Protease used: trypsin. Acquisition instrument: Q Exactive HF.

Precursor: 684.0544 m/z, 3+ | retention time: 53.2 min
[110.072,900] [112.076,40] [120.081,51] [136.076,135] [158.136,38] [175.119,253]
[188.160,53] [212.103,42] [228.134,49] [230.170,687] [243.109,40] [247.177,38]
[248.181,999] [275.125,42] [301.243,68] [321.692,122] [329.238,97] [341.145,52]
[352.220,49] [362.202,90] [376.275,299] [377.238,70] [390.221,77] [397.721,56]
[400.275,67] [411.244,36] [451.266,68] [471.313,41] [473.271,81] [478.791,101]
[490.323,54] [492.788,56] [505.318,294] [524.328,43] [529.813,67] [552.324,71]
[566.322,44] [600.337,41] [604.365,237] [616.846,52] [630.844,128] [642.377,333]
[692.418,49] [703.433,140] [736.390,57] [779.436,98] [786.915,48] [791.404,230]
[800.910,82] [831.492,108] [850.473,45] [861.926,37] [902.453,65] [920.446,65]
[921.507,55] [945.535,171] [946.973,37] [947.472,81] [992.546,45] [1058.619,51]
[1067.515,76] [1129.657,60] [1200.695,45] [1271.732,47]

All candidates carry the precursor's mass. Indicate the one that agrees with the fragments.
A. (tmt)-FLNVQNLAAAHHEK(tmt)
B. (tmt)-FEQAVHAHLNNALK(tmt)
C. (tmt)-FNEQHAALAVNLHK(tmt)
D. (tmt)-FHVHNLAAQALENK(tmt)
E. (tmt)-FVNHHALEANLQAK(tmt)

A, which is (tmt)-FLNVQNLAAAHHEK(tmt). Matching the b and y ions to the spectrum gives 19 for A, 2 for B, 2 for C, 3 for D and 2 for E.

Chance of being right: 99%
Peak assignments: 376.275 = y1; 505.318 = y2; 642.377 = y3; 321.692 = y3²⁺; 779.436 = y4; 390.221 = y4²⁺; 850.473 = y5; 921.507 = y6; 992.546 = y7; 377.238 = b1; 490.323 = b2; 604.365 = b3; 703.433 = b4; 831.492 = b5; 945.535 = b6; 1058.619 = b7; 1129.657 = b8; 1200.695 = b9; 1271.732 = b10; 228.134 = int LN; 243.109 = int QN; 275.125 = int HH; 110.072 = Imm-H; 120.081 = Imm-F; 230.170 = tag ion